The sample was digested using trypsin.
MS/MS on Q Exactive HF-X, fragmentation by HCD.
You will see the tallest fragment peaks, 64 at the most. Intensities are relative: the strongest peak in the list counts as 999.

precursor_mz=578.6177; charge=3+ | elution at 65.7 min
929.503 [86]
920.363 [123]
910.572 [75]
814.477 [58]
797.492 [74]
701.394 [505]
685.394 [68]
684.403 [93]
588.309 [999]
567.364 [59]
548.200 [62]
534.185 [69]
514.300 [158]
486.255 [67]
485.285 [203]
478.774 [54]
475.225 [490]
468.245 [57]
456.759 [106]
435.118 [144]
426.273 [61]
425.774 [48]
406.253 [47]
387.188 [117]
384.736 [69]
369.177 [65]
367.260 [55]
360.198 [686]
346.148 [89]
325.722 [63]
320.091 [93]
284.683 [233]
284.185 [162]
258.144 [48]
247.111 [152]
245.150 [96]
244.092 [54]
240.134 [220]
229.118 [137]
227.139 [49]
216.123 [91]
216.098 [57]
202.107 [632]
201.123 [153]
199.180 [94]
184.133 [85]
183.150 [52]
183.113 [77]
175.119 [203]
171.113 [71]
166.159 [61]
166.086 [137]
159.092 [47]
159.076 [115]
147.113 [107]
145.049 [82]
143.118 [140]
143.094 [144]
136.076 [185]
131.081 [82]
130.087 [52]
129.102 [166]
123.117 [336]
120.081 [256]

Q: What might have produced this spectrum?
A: GTVEVDGM(+15.99)DLILDGQR
Confidence: 99%

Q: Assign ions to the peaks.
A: 131.081 (a2) | 159.076 (b2) | 175.119 (y1) | 183.113 (internal-TV-H2O) | 201.123 (internal-TV) | 229.118 (internal-VE) | 240.134 (b3-H2O) | 258.144 (b3) | 320.091 (internal-DGM(+15.99)) | 360.198 (y3) | 369.177 (b4-H2O) | 387.188 (b4) | 435.118 (internal-DGM(+15.99)D) | 468.245 (b5-H2O) | 475.225 (y4) | 486.255 (b5) | 588.309 (y5) | 701.394 (y6) | 814.477 (y7) | 920.363 (b9) | 929.503 (y8)

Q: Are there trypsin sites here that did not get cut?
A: No, none.